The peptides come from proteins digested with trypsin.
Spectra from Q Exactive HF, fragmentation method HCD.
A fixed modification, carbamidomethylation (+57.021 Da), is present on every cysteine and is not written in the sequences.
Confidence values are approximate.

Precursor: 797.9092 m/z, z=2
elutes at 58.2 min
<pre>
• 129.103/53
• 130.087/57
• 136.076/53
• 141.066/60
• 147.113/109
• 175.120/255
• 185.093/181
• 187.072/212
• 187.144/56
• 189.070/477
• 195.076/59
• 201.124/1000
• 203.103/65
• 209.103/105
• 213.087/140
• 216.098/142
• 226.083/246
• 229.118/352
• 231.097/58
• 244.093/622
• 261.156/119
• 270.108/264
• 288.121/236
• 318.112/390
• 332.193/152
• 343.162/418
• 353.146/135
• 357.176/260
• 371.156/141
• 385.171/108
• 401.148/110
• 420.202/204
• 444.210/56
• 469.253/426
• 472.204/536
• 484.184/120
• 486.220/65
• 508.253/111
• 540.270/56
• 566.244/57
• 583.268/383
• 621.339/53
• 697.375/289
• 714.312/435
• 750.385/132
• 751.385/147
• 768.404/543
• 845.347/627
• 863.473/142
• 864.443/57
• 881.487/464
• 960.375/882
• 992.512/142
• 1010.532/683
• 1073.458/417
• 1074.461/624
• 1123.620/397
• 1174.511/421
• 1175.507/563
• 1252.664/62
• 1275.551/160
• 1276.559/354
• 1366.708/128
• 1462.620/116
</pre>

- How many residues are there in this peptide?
  It contains 14 residues.

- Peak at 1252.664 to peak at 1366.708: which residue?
  Measured gap 114.044 versus residue mass 114.043: a match to asparagine (N).

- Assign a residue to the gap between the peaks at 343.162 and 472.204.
  The residue matching the gap of 129.042 is glutamate (E), residue mass 129.043.

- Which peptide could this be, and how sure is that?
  {"DINELEIALDHANK": "confident, 99%"}

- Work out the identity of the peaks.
  y(1)-H2O at 129.103, y(1)-NH3 at 130.087, y(1) at 147.113, a(2) at 201.124, b(2) at 229.118, y(2) at 261.156, y(3) at 332.193, b(3) at 343.162, INE internal at 357.176, a(4) at 444.210, y(4) at 469.253, b(4) at 472.204, NELE internal at 486.220, y(6) at 697.375, y(7)-H2O at 750.385, y(7)-NH3 at 751.385, y(7) at 768.404, y(8)-H2O at 863.473, y(8) at 881.487, y(9)-H2O at 992.512, y(9) at 1010.532, y(10) at 1123.620, y(11) at 1252.664, y(12) at 1366.708

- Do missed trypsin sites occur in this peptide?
  No.

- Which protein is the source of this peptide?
  Myosin heavy chain, muscle (Mhc, P05661), residues 1620 to 1633; number of other genes with the same peptide: 1.